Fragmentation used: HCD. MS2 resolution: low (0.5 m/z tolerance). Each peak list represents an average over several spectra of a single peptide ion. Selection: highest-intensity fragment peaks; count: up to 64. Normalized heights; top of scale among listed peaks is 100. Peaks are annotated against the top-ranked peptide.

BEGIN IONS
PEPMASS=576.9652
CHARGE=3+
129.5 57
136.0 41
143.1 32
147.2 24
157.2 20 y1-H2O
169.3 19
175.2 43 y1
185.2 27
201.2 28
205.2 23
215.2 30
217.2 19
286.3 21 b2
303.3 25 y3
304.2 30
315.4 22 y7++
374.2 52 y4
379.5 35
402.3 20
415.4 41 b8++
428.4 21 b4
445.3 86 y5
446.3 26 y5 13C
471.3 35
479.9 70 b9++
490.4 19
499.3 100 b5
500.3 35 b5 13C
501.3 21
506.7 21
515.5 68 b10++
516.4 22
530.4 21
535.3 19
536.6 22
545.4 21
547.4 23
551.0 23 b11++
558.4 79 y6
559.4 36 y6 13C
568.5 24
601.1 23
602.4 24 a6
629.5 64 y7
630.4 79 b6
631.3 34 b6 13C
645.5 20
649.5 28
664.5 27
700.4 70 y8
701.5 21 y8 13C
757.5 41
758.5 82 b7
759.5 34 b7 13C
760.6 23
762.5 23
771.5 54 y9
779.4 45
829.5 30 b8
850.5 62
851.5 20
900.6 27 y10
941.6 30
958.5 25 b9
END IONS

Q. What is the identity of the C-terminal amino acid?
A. R = arginine.

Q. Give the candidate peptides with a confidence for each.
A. {"REAAAMQAEAAALAAAGR": 0.99}

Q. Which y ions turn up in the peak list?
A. y1, y3, y4, y5, y6, y7, y8, y9 and y10.